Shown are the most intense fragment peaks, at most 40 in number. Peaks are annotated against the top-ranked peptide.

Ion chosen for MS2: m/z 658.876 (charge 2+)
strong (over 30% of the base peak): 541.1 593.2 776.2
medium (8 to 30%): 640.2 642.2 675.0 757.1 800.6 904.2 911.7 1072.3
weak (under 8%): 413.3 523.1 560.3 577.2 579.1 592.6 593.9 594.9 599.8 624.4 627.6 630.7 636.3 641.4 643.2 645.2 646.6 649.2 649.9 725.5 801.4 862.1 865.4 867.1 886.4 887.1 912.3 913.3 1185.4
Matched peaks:
  413.3 y4
  560.3 y5 +F
  675.0 y6 +D
  776.2 y7 +T
  541.1 b5
  642.2 b6 +T
  757.1 b7 +D
  904.2 b8 +F
  1072.3 b10 +PA
  523.1 b5-H2O
  643.2 b6 13C
Match: LSQLVTDFPAIL (very strong)
Bonds covered: 5 of 11
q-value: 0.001
Neutral mass: 1315.737 Da
Termini: one end was not made by the enzyme
Order taken from the database: L1-V5, P9-A10

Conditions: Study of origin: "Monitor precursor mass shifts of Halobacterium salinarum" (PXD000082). The study covers Halobacterium salinarum and Homo sapiens. The study monitors systematic precursor mass shifts in high-resolution LC-MS/MS proteomics data, using tryptic digests of Halobacterium salinarum NRC-1 lysates, including a gas vesicle-depleted lysate, and human lung adenocarcinoma cell line lysates. This run is a gas vesicle-depleted lysate of H. salinarum NRC-1. Cells lysed; gas vesicles removed by flotation and ultracentrifugation (GV-depleted lysate); proteins trypsin-digested, C18 spin-column cleanup; LC-MS/MS on LTQ-Orbitrap XL, SEQUEST search. Sample details: strain: NRC-1; material: gas vesicle-depleted cell lysate; medium: complex Halobacterium medium with trace metals (CM+). The proteins underwent trypsin digestion. Ions fragmented via CID. Fragments were measured at unit resolution, so match them within 0.5 m/z.